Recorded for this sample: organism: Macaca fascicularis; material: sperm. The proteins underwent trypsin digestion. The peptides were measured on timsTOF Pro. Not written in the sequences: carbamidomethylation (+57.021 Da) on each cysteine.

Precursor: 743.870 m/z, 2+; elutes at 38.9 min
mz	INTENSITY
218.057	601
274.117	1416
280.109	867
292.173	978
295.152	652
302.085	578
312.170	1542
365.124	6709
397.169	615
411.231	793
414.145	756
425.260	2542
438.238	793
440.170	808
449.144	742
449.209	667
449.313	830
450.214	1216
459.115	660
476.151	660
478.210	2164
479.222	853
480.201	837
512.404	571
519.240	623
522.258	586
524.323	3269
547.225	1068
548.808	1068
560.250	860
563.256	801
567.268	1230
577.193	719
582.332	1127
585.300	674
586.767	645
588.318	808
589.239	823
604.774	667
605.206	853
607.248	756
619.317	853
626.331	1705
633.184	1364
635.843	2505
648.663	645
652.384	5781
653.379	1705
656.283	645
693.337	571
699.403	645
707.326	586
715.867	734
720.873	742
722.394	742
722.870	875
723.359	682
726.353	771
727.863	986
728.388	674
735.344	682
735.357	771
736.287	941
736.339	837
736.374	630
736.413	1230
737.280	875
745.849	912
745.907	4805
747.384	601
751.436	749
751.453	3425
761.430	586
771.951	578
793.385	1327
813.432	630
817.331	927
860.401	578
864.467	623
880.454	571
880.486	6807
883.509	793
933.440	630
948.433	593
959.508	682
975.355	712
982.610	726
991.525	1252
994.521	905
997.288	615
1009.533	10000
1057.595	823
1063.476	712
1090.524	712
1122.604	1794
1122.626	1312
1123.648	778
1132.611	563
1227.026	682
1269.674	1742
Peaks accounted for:
y2: 312.170
y3: 425.260
y4: 524.323
y5: 652.384
y6: 751.453
y7: 880.486
y8: 1009.533
y9: 1122.626
y10: 1269.674
b2: 218.057
b3: 365.124
b4: 478.210
b5: 607.248
b6: 736.287
y2-NH3: 295.152
y8-H2O: 991.525
y10-H2O++: 626.331
b5-H2O: 589.239
b7-H2O: 817.331
a4: 450.214
p-NH3++: 735.357
internal FIEE: 519.240
Putative peptide: GCFIEEVQVLHR [near certain, 99%]
Modified residues: only the fixed ones; Elemental formula: C65H103N19O19S; Bond coverage: 9 of 11; Precursor neutral mass: 1485.725 Da